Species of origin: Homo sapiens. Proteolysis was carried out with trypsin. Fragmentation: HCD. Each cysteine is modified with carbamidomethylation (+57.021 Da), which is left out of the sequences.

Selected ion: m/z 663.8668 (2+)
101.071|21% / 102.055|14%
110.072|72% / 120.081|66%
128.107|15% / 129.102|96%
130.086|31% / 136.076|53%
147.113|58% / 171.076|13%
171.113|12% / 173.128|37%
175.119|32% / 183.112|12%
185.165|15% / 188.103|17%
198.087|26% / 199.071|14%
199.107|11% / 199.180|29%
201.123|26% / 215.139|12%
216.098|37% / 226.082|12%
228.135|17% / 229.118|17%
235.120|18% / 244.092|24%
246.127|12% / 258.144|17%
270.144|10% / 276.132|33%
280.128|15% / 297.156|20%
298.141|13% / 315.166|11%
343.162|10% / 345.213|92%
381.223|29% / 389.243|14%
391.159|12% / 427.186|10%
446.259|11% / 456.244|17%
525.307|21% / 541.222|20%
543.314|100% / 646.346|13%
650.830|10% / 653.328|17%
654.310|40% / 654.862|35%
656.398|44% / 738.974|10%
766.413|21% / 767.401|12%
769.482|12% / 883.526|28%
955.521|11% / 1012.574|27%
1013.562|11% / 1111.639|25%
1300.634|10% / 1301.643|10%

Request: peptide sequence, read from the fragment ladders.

The precursor appears at m/z 663.8668 with charge 2+; its neutral mass is 1325.719 Da.

y series, read from the C-terminus, beginning at water plus a proton (19.018):
y1 147.113: +128.095 = K
y3 345.213: +198.100 = a gap consistent with P + T
y4 446.259: +101.046 = T
y5 543.314: +97.055 = P
y6 656.398: +113.084 = L/I
y7 769.482: +113.084 = L/I
y8 883.526: +114.044 = N
y9 1012.574: +129.048 = E
y10 1111.639: +99.065 = V
The gap from the last y ion to the whole peptide (MH+) is 215.09, which corresponds to a gap consistent with N + T, or Q + S

b ions: N-terminus first, starting mass one proton (1.007):
b2 216.098: +215.091 = a gap consistent with N + T, or Q + S
b3 315.166: +99.068 = V

These steps get as far as [215.091]VENLLPT[198.100]K, leaving the gaps open. Each L may be isoleucine.

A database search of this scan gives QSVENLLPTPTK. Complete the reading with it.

Gap 215.091 -> QS (215.091)
Gap 198.100 -> PT (198.100)
The peptide's calculated mass is 1325.719 Da.

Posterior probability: 99%
Annotation: 101.071 -> a1, 102.055 -> immonium E, 129.102 -> y1-H2O, 130.086 -> y1-NH3, 147.113 -> y1, 171.113 -> internal PT-CO, 188.103 -> a2, 198.087 -> b2-H2O, 199.071 -> b2-NH3, 199.107 -> internal PT, 201.123 -> internal VE-CO, 216.098 -> b2, 226.082 -> internal EN-H2O, 228.135 -> internal NL, 229.118 -> internal VE, 244.092 -> internal EN, 297.156 -> b3-H2O, 298.141 -> b3-NH3, 315.166 -> b3, 343.162 -> internal VEN, 345.213 -> y3, 427.186 -> b4-NH3, 446.259 -> y4, 456.244 -> internal VENL, 525.307 -> y5-H2O, 541.222 -> b5-NH3, 543.314 -> y5, 653.328 -> b6-H2O, 654.310 -> b6-NH3, 654.862 -> p-H2O++, 656.398 -> y6, 766.413 -> b7-H2O, 767.401 -> b7-NH3, 769.482 -> y7, 883.526 -> y8, 1012.574 -> y9, 1111.639 -> y10